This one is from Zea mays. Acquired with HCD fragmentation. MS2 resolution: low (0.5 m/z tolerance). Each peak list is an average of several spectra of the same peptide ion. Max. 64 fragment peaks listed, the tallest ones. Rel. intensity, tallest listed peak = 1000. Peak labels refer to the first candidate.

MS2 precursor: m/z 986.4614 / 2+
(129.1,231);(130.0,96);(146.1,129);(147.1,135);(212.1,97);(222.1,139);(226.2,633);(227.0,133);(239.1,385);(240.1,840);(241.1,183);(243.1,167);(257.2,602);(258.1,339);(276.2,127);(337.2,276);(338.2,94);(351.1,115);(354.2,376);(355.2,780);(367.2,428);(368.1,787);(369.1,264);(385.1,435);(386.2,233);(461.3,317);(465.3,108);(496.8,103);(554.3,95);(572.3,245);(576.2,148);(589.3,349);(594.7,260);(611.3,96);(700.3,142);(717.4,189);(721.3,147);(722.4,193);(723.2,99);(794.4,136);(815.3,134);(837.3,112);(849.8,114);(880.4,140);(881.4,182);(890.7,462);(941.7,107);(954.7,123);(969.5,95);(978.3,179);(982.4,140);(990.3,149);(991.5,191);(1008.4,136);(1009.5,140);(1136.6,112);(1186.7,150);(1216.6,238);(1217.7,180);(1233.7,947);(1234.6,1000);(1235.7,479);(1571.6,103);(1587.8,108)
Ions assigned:
129.1 y1-H2O
147.1 y1
239.1 b2-H2O
240.1 b2-NH3
257.2 b2
276.2 y2
367.2 b3-H2O
368.1 b3-NH3
369.1 b3-NH3 M+1
385.1 b3
461.3 y4
465.3 b4-NH3
572.3 y5-NH3
589.3 y5
611.3 b5
700.3 y6-NH3
717.4 y6
721.3 b6-H2O
722.4 b6-NH3
723.2 b6-NH3 M+1
794.4 y13^2
880.4 y7
991.5 y8-NH3
1008.4 y8
1136.6 y9
1216.6 y10-NH3
1217.7 y10-NH3 M+1
1233.7 y10
1587.8 y13
Sequences that fit:
- QQQPQ(deam)QPQQYQQGQEK	90%
- QQQPQQ(deam)PQQYQQGQEK	10%
Too few site-determining ions to place the modification firmly.
Calculated monoisotopic mass: 1970.9082 Da
Backbone bonds with an ion: 12 of 15
Protein match: 50 kDa gamma-zein (GRMZM2G138689, C0P381)
Location: 148-163